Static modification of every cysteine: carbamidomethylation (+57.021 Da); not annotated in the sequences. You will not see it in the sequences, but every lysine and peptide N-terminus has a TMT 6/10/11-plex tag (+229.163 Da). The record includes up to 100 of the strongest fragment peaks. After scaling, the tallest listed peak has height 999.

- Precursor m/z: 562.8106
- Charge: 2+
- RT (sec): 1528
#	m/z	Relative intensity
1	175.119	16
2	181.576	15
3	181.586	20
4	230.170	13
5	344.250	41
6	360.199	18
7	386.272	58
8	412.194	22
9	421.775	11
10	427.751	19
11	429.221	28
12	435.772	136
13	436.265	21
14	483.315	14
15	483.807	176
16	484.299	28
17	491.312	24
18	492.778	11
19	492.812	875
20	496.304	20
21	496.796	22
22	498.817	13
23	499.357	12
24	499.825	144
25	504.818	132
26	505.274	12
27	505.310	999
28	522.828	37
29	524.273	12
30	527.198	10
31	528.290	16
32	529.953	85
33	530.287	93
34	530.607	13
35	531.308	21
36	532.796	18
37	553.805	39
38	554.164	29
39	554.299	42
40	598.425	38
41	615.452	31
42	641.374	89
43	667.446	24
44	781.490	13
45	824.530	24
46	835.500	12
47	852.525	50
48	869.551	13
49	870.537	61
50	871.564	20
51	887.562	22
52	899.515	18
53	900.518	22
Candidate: RIVS(+79.97)NAR
How sure: 90%
Chemical formula: C41[13C]4H83N15[15N]O15P; Theoretical neutral mass: 1123.6066 Da; Bond coverage: 5 of 6; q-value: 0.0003; Taxon: Plasmodium falciparum
Fragment assignments: y1 (175.119); tag ion (230.170); y3 (360.199); b1 (386.272); y4-H3PO4 (429.221); b2 (499.357); y4 (527.198); y5-H3PO4 (528.290); prec-H2O++ (553.805); prec-NH3++ (554.299); b3 (598.425); y6-H3PO4 (641.374); b4-H3PO4 (667.446); b5-H3PO4 (781.490); b6-H3PO4 (852.525)

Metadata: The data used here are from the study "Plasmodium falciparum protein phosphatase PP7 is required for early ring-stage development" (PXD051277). Sample origin: Plasmodium falciparum 3D7. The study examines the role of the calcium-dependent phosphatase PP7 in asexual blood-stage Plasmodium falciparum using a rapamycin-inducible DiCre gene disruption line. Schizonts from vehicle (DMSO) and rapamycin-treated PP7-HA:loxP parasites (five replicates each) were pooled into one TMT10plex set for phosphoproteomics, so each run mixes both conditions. The sample: strain: 3D7 DiCre PP7-HA:loxP; material: schizonts (saponin-lysed parasite pellet); medium: RPMI 1640 with Albumax II in human erythrocytes; extract: SMOAC phosphopeptide enrichment, basic reversed-phase fractionation; tmt channels: vehicle (DMSO) vs rapamycin-induced PP7 disruption, 5 each; fraction: fraction 4. Cleavage enzyme: trypsin. These are CID spectra acquired on Orbitrap Eclipse.